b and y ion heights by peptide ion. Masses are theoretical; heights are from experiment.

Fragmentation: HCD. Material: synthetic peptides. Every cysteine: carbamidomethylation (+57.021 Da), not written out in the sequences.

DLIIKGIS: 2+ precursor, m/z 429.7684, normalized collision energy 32
{106.050, 241} [y1]  {229.118, 655} [b2]  {342.202, 207} [b3]  {404.250, 1000} [y4]  {455.286, 34} [b4]  {517.334, 724} [y5]  {630.419, 448} [y6]  {640.403, 172} [b6]

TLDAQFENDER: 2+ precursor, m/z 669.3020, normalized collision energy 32
{175.119, 150} [y1]  {215.139, 480} [b2]  {304.162, 550} [y2]  {330.166, 510} [b3]  {401.203, 90} [b4]  {405.175, 10} [y6^2]  {419.188, 60} [y3]  {529.262, 30} [b5]  {533.231, 210} [y4]  {662.274, 360} [y5]
{676.330, 20} [b6]  {809.342, 840} [y6]  {937.401, 330} [y7]  {1008.438, 440} [y8]  {1123.465, 1000} [y9]  {1236.549, 10} [y10]

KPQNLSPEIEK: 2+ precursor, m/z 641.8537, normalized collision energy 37
{147.113, 740} [y1]  {226.155, 340} [b2]  {276.155, 540} [y2]  {291.174, 10} [b5^2]  {334.690, 50} [b6^2]  {354.214, 150} [b3]  {383.216, 40} [b7^2]  {389.239, 390} [y3]  {408.229, 20} [y7^2]  {447.738, 40} [b8^2]
{468.257, 70} [b4]  {518.282, 60} [y4]  {529.280, 20} [y9^2]  {568.801, 20} [b10^2]  {577.806, 280} [y10^2]  {581.341, 230} [b5]  {615.335, 970} [y5]  {668.373, 590} [b6]  {702.367, 480} [y6]  {815.451, 170} [y7]
{894.468, 1000} [b8]  {929.494, 390} [y8]  {1007.552, 240} [b9]  {1057.552, 150} [y9]  {1136.595, 140} [b10]  {1154.605, 320} [y10]